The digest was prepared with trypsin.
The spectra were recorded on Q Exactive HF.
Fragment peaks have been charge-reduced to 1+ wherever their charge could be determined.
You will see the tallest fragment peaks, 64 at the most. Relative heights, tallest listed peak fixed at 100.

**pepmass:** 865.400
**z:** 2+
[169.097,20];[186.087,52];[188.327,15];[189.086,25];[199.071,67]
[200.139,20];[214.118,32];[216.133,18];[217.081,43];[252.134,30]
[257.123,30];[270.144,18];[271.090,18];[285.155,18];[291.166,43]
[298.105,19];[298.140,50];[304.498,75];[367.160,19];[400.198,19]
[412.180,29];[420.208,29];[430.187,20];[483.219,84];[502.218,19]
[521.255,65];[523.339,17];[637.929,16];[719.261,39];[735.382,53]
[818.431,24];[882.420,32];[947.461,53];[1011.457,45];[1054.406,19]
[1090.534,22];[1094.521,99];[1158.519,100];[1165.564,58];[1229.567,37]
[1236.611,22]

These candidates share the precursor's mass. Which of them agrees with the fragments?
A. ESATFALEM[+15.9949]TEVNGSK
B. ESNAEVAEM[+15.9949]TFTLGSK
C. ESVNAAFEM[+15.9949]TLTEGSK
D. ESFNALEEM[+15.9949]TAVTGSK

Select C (ESVNAAFEM[+15.9949]TLTEGSK). Matched b and y ions per candidate: 2 for A, 2 for B, 10 for C and 2 for D.

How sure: very high, 99%
Fragment annotation: int. NA (186.087) | a2 (189.086) | b2-H2O (199.071) | int. VN (214.118) | y2-H2O (216.133) | b2 (217.081) | int. NAA (257.123) | int. VNA (285.155) | y3 (291.166) | b3-H2O (298.140) | b4-H2O (412.180) | y4 (420.208) | b4 (430.187) | b5-H2O (483.219) | y5 (521.255) | y7 (735.382) | y8 (882.420) | y9-CH4SO (947.461) | y9 (1011.457) | y10 (1158.519) | y11-CH4SO (1165.564) | y11 (1229.567) | y12-CH4SO (1236.611)